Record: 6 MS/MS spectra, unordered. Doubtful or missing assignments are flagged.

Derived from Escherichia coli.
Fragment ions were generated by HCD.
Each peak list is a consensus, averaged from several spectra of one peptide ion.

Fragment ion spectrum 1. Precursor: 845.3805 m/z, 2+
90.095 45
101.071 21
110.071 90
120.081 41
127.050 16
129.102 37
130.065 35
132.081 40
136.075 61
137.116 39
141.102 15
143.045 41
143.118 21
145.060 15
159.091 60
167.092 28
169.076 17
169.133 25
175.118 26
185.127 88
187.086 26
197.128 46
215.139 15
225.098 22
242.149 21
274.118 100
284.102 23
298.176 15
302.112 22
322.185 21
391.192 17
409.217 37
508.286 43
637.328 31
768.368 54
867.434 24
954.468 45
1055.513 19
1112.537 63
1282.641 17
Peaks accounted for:
y12++	637.328
b2	302.112
b2-H2O	284.102
a2	274.118
imm(H)	110.071
imm(W)	159.091
Interpretation: DWN(+0.98)GLGTSVMEVSHR(+0.98), toss-up, 60%

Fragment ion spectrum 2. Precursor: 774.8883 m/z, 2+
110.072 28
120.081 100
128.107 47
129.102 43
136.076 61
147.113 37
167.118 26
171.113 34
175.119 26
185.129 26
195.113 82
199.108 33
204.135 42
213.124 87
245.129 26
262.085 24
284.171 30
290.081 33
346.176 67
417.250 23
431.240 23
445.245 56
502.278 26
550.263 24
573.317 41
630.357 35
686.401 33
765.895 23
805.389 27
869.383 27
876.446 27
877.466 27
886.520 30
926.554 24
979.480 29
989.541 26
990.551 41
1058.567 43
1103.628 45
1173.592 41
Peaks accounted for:
y1	147.113
y2	284.171
y3	431.240
y4	502.278
y5	573.317
y6	686.401
y8	886.520
y10	1058.567
y11	1173.592
b2	213.124
y1-H2O	129.102
b2-H2O	195.113
a1	128.107
a2	185.129
precursor-H2O++	765.895
imm(H)	110.072
imm(F)	120.081
imm(Y)	136.076
Interpretation: (+42.01)-LGYDGDSLLAAFHK, near certain, 99%
Formula: C71H105N17O22
Residues whose order the peaks leave open: L1-G2, G5-D6, S7-L8

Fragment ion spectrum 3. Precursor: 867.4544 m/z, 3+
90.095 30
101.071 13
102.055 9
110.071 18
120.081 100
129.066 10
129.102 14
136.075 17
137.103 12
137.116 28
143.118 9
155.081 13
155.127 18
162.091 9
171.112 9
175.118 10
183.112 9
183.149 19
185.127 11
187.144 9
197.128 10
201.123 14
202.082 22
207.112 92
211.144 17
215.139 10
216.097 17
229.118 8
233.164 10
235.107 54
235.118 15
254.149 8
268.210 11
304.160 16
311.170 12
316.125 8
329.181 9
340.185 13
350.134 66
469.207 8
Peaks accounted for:
y1	155.127
y2	268.210
b2	235.107
b3	350.134
y1-H2O	137.116
y4-NH3++	233.164
a2	207.112
internal VA-CO	143.118
internal VA	171.112
internal TV-H2O	183.112
internal TL-CO	187.144
internal TL-H2O	197.128
internal TV	201.123
internal TL	215.139
internal NT	216.097
internal LD	229.118
internal PH	235.118
internal LNT-H2O	311.170
internal LNT	329.181
imm(H)	110.071
imm(F)	120.081
Interpretation: SFDFILNTVAAPHNLDDFTTLLK(+8.01), toss-up, 60%

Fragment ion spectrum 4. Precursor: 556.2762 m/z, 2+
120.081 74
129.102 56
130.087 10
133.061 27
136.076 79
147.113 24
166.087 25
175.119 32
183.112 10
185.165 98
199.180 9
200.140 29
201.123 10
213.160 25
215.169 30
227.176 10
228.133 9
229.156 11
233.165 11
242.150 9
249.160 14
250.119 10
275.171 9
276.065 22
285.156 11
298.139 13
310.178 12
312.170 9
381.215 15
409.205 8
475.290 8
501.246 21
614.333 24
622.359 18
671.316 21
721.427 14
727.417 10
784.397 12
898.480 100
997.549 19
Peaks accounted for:
y1	147.113
y3	275.171
y5	475.290
y6	622.359
y1-H2O	129.102
y1-NH3	130.087
imm(F)	120.081
Interpretation: M(+15.99)NDLFSLAGK, very likely, 90%
Formula: C48H78N12O16S
Source protein: 5-keto-D-gluconate 5-reductase (idnO, P0A9P9)
Residues whose order the peaks leave open: M1-L4, S6-L7, A8-G9

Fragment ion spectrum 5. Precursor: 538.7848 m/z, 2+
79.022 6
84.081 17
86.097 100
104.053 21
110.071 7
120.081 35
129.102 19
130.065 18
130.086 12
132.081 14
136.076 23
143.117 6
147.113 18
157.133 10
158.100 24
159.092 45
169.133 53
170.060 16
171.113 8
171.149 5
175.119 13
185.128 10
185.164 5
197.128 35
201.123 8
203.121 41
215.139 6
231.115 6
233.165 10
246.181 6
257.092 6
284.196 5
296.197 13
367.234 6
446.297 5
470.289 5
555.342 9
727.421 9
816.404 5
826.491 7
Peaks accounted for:
y1	147.113
y2	246.181
y4	446.297
y1-H2O	129.102
y1-NH3	130.086
y4-NH3++	215.139
imm(K-NH3)	84.081
imm(L/I)	86.097
imm(W)	159.092
Interpretation: WSDIESLVK, very likely, 90%
Formula: C49H77N11O16
Residues whose order the peaks leave open: W1-E5, S6-L7

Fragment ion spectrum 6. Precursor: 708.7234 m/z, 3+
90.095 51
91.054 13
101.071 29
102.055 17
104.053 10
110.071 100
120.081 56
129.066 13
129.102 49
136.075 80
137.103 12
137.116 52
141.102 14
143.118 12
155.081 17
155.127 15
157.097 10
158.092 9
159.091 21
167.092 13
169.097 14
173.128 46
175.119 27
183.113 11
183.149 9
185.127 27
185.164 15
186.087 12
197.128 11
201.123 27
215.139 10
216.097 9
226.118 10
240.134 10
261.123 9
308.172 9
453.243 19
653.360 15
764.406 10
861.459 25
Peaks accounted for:
y1	155.127
y6	764.406
y7	861.459
b2	201.123
y1-H2O	137.116
b2-H2O	183.113
b9-NH3++	453.243
a2	173.128
imm(Q)	101.071
imm(E)	102.055
imm(Y)	136.075
Interpretation: SLAEQGVTK(+8.01)EVIPPYYSVK(+8.01), toss-up, 60%